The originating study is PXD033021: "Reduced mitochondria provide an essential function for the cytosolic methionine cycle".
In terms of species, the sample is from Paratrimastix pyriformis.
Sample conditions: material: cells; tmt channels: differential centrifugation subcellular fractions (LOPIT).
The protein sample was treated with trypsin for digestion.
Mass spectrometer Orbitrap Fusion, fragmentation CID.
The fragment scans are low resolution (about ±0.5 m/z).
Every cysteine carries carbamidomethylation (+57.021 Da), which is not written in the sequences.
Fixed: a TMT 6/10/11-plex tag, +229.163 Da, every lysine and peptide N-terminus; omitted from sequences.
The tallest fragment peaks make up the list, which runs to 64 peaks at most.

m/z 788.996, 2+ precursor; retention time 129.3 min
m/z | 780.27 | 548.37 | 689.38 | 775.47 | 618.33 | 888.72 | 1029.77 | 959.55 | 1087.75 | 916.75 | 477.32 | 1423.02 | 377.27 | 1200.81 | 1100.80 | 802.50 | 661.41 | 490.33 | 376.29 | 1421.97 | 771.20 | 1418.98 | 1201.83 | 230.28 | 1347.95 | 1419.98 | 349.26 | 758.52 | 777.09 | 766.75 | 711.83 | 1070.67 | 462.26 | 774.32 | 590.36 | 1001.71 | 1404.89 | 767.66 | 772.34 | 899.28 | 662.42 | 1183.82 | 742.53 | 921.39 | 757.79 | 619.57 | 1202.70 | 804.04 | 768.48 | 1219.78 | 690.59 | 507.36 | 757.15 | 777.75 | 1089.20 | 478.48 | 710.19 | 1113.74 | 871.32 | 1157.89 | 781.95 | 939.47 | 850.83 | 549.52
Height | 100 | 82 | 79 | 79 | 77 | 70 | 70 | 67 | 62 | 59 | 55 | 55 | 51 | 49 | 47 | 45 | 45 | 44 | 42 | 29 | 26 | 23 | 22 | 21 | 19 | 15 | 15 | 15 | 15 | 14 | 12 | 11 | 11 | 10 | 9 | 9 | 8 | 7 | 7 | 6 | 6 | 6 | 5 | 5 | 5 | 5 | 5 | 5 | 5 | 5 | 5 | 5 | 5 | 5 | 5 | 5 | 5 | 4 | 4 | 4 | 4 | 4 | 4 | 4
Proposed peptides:
1. FLQALNIATK	0.99
Elemental formula: C68[13C]8H127N15[15N]2O18
Calculated mass: 1575.9754 Da
Matched intensity: 76%
Cleavages seen: 9 of 9
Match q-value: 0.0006
Protein match: 60S acidic ribosomal protein P0 (PAPYR_723, A0ABQ8UW67)
Position in protein: 140-149
Fragment matches: {"a1": 349.26, "y1": 376.29, "b1": 377.27, "a2": 462.26, "y2": 477.32, "y2+i": 478.48, "b2": 490.33, "y3": 548.37, "y3+i": 549.52, "a3": 590.36, "b3": 618.33, "y4": 661.41, "y4+i": 662.42, "b4": 689.38, "y5-NH3": 758.52, "y5": 775.47, "precursor-H2O²⁺": 780.27, "b5": 802.50, "y6": 888.72, "b6": 916.75, "y7": 959.55, "a7": 1001.71, "b7": 1029.77, "y8-NH3": 1070.67, "y8": 1087.75, "b8": 1100.80, "y9": 1200.81}